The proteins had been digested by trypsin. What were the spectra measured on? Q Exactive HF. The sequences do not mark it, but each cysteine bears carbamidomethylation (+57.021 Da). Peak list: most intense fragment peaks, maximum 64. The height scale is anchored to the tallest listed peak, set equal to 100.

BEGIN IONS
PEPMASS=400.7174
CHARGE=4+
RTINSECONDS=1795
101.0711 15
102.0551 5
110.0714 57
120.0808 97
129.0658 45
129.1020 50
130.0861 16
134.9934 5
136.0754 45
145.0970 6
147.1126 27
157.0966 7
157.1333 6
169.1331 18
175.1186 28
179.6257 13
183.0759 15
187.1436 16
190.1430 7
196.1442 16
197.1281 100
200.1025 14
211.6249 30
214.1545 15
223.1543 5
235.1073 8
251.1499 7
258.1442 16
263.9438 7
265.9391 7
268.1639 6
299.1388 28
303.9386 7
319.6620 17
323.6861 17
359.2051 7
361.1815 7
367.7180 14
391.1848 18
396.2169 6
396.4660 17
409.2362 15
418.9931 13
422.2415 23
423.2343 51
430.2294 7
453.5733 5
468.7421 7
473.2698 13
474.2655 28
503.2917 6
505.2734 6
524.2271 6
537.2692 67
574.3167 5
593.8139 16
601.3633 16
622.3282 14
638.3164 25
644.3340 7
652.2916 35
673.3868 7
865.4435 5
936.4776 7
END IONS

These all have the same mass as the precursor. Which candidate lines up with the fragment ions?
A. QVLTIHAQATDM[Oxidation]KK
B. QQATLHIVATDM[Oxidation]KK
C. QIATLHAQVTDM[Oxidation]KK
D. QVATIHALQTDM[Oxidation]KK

The answer is C, QIATLHAQVTDM[Oxidation]KK. b and y ions that find a matching peak: 6 for A, 6 for B, 13 for C and 6 for D.

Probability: 99%
Assignments:
a1	101.0711
imm(H)	110.0714
y1-18	129.1020
y1-17	130.0861
y1	147.1126
y3-64^2+	179.6257
y3^2+	211.6249
a2	214.1545
y5^2+	319.6620
b6-18^2+	323.6861
b7-18^2+	359.2051
y10^3+	396.2169
y3	422.2415
b8-18^2+	423.2343
y12^3+	453.5733
y8^2+	468.7421
y4-64	473.2698
y4	537.2692
y5-64	574.3167
y10^2+	593.8139
y5	638.3164
y11^2+	644.3340
y6-64	673.3868
y7	865.4435
y8	936.4776